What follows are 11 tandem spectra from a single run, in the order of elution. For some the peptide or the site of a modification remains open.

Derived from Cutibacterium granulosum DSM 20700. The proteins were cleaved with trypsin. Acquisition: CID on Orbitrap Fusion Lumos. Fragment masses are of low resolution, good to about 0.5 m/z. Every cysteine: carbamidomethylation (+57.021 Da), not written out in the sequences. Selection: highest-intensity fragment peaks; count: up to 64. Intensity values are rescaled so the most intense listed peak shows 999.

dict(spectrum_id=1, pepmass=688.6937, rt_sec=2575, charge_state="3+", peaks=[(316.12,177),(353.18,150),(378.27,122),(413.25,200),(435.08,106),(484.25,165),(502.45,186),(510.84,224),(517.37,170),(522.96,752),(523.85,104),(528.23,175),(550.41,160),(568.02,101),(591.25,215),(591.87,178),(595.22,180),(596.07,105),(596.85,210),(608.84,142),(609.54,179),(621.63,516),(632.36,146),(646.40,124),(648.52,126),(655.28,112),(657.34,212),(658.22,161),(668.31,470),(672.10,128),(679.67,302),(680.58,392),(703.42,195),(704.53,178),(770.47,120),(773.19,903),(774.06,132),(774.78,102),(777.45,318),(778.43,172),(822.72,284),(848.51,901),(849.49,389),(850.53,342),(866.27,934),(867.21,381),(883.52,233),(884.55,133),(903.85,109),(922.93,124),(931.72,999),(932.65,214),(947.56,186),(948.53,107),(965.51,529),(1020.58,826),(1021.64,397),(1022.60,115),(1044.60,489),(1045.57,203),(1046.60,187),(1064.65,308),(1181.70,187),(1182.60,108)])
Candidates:
1) TTMSVHLIHPVAMEEQLK, 99%
Molecular formula: C90H150N24O27S2
Intensity explained: 60%
Bond coverage: 13 of 17
Organism: Cutibacterium granulosum
Matched peaks:
m/z 510.84: b9++
m/z 517.37: y4
m/z 522.96: y9++
m/z 550.41: b10-H2O++
m/z 591.25: y10++
m/z 608.84: b11++
m/z 621.63: y16+++
m/z 646.40: y5
m/z 657.34: b6
m/z 770.47: b7
m/z 773.19: y13++
m/z 774.78: b14++
m/z 777.45: y6
m/z 778.43: y6 M+1
m/z 822.72: y14++
m/z 848.51: y7
m/z 849.49: y7 M+1
m/z 866.27: y15++
m/z 883.52: b8
m/z 884.55: b8 M+1
m/z 931.72: y16++
m/z 947.56: y8
m/z 948.53: y8 M+1
m/z 1020.58: b9
m/z 1021.64: b9 M+1
m/z 1044.60: y9
m/z 1045.57: y9 M+1
m/z 1181.70: y10
m/z 1182.60: y10 M+1

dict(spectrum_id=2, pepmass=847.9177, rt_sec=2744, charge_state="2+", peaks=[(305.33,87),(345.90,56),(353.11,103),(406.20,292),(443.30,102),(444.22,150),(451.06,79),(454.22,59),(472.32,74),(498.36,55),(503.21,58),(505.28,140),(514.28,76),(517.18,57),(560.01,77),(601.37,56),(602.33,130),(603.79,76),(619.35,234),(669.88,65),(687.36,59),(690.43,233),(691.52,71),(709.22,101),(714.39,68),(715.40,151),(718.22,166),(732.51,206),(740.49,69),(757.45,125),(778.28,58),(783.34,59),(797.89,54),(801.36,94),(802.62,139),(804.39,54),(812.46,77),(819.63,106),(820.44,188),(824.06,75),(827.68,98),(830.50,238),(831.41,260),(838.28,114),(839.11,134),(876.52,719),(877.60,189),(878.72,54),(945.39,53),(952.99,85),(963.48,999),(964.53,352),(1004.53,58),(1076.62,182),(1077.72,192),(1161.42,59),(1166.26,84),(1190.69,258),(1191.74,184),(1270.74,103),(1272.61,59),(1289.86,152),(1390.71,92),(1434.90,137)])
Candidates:
1) FLN[+0.9840]ENLSGEANVTTGK, 55%
2) FLNEN[+0.9840]LSGEANVTTGK, 40%
Organism: Cutibacterium granulosum
Matched peaks, assuming the first:
m/z 305.33: y3
m/z 406.20: y4
m/z 505.28: b4 or y5
m/z 602.33: b5-NH3
m/z 619.35: b5 or y6
m/z 690.43: y7
m/z 691.52: y7 M+1
m/z 714.39: b6-H2O
m/z 715.40: b6-NH3
m/z 718.22: y14++
m/z 732.51: b6
m/z 801.36: b7-H2O
m/z 802.62: b7-NH3 or y8-NH3
m/z 819.63: y8 or b7
m/z 839.11: p-H2O++
m/z 876.52: y9
m/z 877.60: y9 M+1
m/z 963.48: y10
m/z 964.53: y10 M+1
m/z 1076.62: y11 or b10
m/z 1190.69: y12 or b11
m/z 1272.61: b12-NH3
m/z 1289.86: b12
m/z 1390.71: b13
m/z 1434.90: y14

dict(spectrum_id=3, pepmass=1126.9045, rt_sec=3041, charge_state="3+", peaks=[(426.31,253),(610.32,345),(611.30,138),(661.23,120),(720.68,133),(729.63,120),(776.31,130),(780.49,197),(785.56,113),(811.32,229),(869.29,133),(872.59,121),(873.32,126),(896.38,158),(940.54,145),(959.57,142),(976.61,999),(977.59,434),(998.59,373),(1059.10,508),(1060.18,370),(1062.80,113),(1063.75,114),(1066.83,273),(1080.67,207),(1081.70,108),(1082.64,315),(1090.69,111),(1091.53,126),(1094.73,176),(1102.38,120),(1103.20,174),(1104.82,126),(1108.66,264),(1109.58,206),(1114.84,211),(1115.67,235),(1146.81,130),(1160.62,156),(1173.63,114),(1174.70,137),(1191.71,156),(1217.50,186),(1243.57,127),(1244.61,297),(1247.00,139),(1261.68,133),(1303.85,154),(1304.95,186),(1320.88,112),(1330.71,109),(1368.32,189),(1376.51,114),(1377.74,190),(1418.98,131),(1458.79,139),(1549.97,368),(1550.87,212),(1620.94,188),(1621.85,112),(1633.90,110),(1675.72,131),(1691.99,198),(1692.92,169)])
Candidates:
1) QVSAGVTKDEMNN[+0.9840]VLVAAGGDESKPVAVTFNTK as its M+1 isotope, 35%
2) QVSAGVTKDEMN[+0.9840]N[+0.9840]VLVAAGGDESKPVAVTFNTK, 35%
3) Q[+0.9840]VSAGVTKDEMN[+0.9840]NVLVAAGGDESKPVAVTFNTK, 10%
Matched peaks, assuming the first:
m/z 426.31: b5-NH3
m/z 610.32: y5
m/z 611.30: y5 M+1
m/z 780.49: y7
m/z 811.32: y16++
m/z 896.38: y18++
m/z 959.57: y9-NH3
m/z 976.61: y9
m/z 977.59: y9 M+1
m/z 998.59: y29+++ or b10-NH3
m/z 1059.10: y21++
m/z 1104.82: y10
m/z 1174.70: y11-NH3
m/z 1191.71: y11
m/z 1247.00: y24++
m/z 1320.88: y12
m/z 1368.32: y26++
m/z 1418.98: y27++
m/z 1549.97: y15
m/z 1550.87: y15 M+1
m/z 1620.94: y16
m/z 1621.85: y16 M+1
m/z 1691.99: y17
m/z 1692.92: y17 M+1

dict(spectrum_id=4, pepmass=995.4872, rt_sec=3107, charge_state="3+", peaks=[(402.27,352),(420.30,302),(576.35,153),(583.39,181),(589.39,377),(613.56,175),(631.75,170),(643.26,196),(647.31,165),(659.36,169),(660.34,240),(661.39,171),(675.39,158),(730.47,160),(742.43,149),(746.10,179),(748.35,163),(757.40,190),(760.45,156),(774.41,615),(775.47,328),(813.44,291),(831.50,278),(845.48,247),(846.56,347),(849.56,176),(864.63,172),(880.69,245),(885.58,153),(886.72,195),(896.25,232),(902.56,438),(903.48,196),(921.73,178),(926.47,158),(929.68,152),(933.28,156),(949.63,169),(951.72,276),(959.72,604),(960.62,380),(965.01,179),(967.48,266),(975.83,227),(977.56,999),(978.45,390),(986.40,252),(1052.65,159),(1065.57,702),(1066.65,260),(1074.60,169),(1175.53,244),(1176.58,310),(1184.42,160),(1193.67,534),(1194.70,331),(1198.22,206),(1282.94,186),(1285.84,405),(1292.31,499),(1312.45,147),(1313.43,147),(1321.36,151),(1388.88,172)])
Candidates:
1) ALSAAGFDMGIGGKDVNSVQYQNANNSVR as its M+1 isotope, 95%
Molecular formula: C125H199N39O44S
Intensity explained: 38%
Bond coverage: 11 of 28
Organism: Cutibacterium granulosum
Matched peaks:
m/z 589.39: y5
m/z 660.34: y6
m/z 746.10: b16++
m/z 757.40: y7-NH3
m/z 774.41: y7
m/z 775.47: y7 M+1
m/z 845.48: y15-H2O++
m/z 846.56: b18++
m/z 896.25: b19++
m/z 902.56: y8
m/z 975.83: y18++
m/z 1065.57: y9
m/z 1066.65: y9 M+1
m/z 1176.58: y10-NH3
m/z 1193.67: y10
m/z 1194.70: y10 M+1
m/z 1198.22: b24++
m/z 1285.84: y24++
m/z 1312.45: b26++ or y25-H2O++
m/z 1321.36: y25++

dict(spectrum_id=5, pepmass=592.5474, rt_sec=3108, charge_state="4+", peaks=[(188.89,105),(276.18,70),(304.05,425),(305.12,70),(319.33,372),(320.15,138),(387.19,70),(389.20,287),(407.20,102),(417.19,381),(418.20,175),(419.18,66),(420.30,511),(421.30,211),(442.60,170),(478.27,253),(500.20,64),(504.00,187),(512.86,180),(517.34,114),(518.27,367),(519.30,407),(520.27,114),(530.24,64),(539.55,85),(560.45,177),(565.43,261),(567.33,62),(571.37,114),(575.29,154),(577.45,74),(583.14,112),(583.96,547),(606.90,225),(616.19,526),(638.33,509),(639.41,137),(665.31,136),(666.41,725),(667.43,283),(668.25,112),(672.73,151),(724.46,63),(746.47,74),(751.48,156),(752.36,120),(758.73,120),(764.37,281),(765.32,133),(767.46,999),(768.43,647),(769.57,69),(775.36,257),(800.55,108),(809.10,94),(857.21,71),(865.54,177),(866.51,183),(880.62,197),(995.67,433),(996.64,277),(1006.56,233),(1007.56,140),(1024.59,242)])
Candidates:
1) HRGPDGVEPLATLN[+0.9840]GTLCAMTR, 85%
Molecular formula: C98H163N31O33S2
Intensity explained: 27%
Bond coverage: 8 of 21
Organism: Cutibacterium granulosum
Matched peaks:
m/z 389.20: y3-H2O
m/z 407.20: y3
m/z 478.27: y4
m/z 512.86: y9++
m/z 565.43: b11++
m/z 577.45: b17+++
m/z 606.90: b12-H2O++
m/z 616.19: b12++
m/z 638.33: y5
m/z 639.41: y5 M+1
m/z 672.73: b13++
m/z 751.48: y6
m/z 758.73: b15++
m/z 809.10: b16++
m/z 865.54: b17++ or y16-H2O++
m/z 1006.56: y9-H2O
m/z 1007.56: y9-H2O M+1
m/z 1024.59: y9

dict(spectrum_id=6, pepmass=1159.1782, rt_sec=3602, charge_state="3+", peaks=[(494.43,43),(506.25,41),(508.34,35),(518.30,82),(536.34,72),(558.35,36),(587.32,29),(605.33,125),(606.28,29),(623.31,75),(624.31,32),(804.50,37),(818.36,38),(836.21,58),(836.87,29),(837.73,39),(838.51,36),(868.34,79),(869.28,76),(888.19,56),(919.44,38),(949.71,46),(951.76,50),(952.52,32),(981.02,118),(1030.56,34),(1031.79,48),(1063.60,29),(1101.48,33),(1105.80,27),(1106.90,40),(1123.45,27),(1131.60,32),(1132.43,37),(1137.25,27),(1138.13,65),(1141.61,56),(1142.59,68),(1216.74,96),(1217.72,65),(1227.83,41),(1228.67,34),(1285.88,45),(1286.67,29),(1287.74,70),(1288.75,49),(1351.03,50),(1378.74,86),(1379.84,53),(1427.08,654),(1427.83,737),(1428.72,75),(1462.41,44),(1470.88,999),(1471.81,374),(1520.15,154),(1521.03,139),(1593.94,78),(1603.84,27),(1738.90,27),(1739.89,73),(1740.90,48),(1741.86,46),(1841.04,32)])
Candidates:
1) GTMFVSPGEDTYEGMVVGEN[+0.9840]SRPDDMDVNPTK, 50%
Matched peaks:
m/z 518.30: b5-H2O
m/z 536.34: b5
m/z 558.35: y5
m/z 605.33: b6-H2O
m/z 606.28: b6-H2O M+1
m/z 623.31: b6
m/z 624.31: b6 M+1
m/z 804.50: y7
m/z 888.19: y16++
m/z 919.44: y8
m/z 981.02: y27+++
m/z 1031.79: y19++
m/z 1131.60: y10
m/z 1287.74: y11
m/z 1288.75: y11 M+1
m/z 1378.74: y25++
m/z 1427.08: y26++
m/z 1470.88: y27++
m/z 1520.15: y28++
m/z 1593.94: y29++

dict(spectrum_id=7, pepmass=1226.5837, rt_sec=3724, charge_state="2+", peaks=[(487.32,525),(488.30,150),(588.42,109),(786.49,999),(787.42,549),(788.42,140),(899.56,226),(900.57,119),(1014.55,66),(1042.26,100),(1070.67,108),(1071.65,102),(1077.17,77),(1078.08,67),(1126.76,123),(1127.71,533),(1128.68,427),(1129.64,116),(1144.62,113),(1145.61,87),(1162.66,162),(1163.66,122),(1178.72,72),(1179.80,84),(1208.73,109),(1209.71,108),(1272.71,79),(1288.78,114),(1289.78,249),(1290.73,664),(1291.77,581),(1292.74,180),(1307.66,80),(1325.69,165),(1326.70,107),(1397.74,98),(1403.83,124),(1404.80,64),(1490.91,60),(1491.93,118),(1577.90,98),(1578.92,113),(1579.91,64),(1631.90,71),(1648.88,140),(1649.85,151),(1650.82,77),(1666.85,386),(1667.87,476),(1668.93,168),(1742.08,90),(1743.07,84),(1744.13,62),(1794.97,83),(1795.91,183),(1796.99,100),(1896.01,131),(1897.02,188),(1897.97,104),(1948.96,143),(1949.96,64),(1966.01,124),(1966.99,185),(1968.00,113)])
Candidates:
1) AEVAN[+0.9840]ATGCSSIYGGNLPTTPWGK, 75%
Matched peaks:
m/z 487.32: y4
m/z 488.30: y4 M+1
m/z 588.42: y5
m/z 786.49: y7
m/z 787.42: y7 M+1
m/z 899.56: y8
m/z 900.57: y8 M+1
m/z 1070.67: y10
m/z 1077.17: y21++
m/z 1126.76: y22++
m/z 1127.71: y11
m/z 1128.68: y11 M+1
m/z 1144.62: b12-H2O
m/z 1162.66: b12
m/z 1163.66: b12 M+1
m/z 1272.71: y12-H2O
m/z 1290.73: y12
m/z 1291.77: y12 M+1
m/z 1307.66: b13-H2O
m/z 1325.69: b13
m/z 1326.70: b13 M+1
m/z 1403.83: y13
m/z 1404.80: y13 M+1
m/z 1490.91: y14
m/z 1577.90: y15
m/z 1578.92: y15 M+1
m/z 1648.88: b17-H2O
m/z 1666.85: b17
m/z 1667.87: b17 M+1
m/z 1794.97: y17
m/z 1896.01: y18
m/z 1897.02: y18 M+1
m/z 1948.96: b20-NH3
m/z 1966.01: b20
m/z 1966.99: y19
m/z 1968.00: y19 M+1

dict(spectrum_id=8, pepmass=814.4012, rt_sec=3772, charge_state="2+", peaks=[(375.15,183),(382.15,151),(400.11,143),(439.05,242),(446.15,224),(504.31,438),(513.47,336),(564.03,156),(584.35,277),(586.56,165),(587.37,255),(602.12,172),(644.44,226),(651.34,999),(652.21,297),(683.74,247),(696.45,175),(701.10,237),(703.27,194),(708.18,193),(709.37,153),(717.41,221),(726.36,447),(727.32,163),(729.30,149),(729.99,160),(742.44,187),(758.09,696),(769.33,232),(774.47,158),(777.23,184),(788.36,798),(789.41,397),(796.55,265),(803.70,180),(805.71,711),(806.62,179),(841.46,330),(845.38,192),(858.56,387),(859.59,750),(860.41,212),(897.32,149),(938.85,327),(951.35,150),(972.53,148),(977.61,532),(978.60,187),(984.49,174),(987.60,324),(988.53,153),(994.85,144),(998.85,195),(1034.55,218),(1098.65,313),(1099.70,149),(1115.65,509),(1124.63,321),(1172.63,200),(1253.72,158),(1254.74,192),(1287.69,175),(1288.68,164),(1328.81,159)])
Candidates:
1) IGGLGDQQAHFEAER, 99%
Molecular formula: C69H106N22O24
Intensity explained: 52%
Bond coverage: 10 of 14
Matched peaks:
m/z 375.15: y3
m/z 504.31: y4
m/z 513.47: b6
m/z 644.44: y11++
m/z 651.34: y5
m/z 652.21: y5 M+1
m/z 701.10: y12++
m/z 758.09: y14++
m/z 769.33: b8
m/z 788.36: y6
m/z 789.41: y6 M+1
m/z 805.71: p-H2O++
m/z 859.59: y7
m/z 860.41: y7 M+1
m/z 977.61: b10
m/z 978.60: b10 M+1
m/z 987.60: y8
m/z 988.53: y8 M+1
m/z 1115.65: y9
m/z 1124.63: b11
m/z 1253.72: b12
m/z 1287.69: y11
m/z 1288.68: y11 M+1

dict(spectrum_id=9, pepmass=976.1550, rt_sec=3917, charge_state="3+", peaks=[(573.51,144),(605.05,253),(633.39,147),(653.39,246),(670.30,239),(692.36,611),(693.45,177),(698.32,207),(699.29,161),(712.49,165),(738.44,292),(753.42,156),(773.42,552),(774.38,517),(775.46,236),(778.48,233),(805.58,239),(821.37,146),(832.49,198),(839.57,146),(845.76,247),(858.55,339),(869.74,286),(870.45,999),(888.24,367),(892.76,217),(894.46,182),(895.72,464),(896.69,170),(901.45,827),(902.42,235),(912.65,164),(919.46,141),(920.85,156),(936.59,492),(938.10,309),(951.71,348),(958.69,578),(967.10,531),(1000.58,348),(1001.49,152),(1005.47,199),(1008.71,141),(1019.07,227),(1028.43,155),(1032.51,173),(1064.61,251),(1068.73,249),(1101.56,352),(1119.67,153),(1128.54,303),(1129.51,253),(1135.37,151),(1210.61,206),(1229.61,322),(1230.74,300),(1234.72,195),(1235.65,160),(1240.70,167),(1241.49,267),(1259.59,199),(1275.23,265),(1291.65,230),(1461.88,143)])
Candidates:
1) GPRPGDVVSLMMVNNETGAVQPVAEMAR as its M+1 isotope, 90%
Molecular formula: C122H205N37O40S3
Intensity explained: 26%
Bond coverage: 11 of 27
Matched peaks:
m/z 670.30: b13++
m/z 773.42: y7
m/z 778.48: b8
m/z 901.45: y8
m/z 902.42: y8 M+1
m/z 1000.58: y9
m/z 1001.49: y9 M+1
m/z 1128.54: y11
m/z 1129.51: y11 M+1
m/z 1210.61: b24++
m/z 1229.61: y12
m/z 1230.74: y12 M+1
m/z 1240.70: b12
m/z 1259.59: y24++
m/z 1275.23: b25++

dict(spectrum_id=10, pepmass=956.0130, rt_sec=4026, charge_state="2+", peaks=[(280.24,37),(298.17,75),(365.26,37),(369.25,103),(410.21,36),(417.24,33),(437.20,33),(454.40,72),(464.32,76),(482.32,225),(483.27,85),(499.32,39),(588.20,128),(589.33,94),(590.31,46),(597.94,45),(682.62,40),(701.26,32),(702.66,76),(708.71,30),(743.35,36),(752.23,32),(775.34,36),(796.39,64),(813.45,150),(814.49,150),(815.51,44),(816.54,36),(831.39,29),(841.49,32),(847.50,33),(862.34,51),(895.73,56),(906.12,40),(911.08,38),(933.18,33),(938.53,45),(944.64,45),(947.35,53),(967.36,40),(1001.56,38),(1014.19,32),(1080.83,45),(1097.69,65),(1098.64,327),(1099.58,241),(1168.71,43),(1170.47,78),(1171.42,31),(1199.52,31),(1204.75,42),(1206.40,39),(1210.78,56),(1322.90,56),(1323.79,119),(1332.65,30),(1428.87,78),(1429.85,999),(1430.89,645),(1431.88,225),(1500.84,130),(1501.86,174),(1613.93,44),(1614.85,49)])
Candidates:
1) LPSLAPYAPGLELPN[+0.9840]TEK, 65%
Matched peaks:
m/z 280.24: b3-H2O
m/z 298.17: b3
m/z 454.40: a5
m/z 464.32: b5-H2O
m/z 482.32: b5
m/z 483.27: b5 M+1
m/z 813.45: b8
m/z 814.49: y7-NH3
m/z 815.51: y7-NH3 M+1
m/z 831.39: y7
m/z 944.64: y8
m/z 1001.56: y9
m/z 1098.64: y10
m/z 1099.58: y10 M+1
m/z 1322.90: b13
m/z 1332.65: y12
m/z 1429.85: y13
m/z 1430.89: y13 M+1
m/z 1500.84: y14
m/z 1613.93: y15
m/z 1614.85: y15 M+1

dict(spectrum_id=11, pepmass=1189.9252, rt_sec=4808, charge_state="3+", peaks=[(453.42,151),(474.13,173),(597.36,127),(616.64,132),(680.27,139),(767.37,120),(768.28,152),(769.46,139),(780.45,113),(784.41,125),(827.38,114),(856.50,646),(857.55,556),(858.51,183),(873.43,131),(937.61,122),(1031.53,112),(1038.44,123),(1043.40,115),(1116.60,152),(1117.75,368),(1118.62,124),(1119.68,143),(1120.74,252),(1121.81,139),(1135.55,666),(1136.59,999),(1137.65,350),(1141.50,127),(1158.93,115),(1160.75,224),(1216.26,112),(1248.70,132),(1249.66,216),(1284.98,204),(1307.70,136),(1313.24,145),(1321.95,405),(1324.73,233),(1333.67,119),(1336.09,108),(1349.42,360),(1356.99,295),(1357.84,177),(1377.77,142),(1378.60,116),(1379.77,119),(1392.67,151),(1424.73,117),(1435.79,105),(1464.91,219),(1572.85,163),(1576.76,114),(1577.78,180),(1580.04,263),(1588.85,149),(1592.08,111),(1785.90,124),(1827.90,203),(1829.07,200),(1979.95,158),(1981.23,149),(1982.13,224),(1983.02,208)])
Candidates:
1) GIMTDPQLPYFLQWDSSPELLPSALSGTISM[+15.9949]R as its M+1 isotope, 85%
Molecular formula: C160H248N38O50S2
Intensity explained: 21%
Bond coverage: 10 of 31
Organism: Cutibacterium granulosum
Matched peaks:
m/z 597.36: b6-H2O
m/z 680.27: y6
m/z 767.37: y7
m/z 856.50: b8
m/z 1038.44: y10
m/z 1116.60: b10
m/z 1135.55: y11
m/z 1248.70: y12
m/z 1307.70: y23++
m/z 1580.04: b29++
m/z 1979.95: b17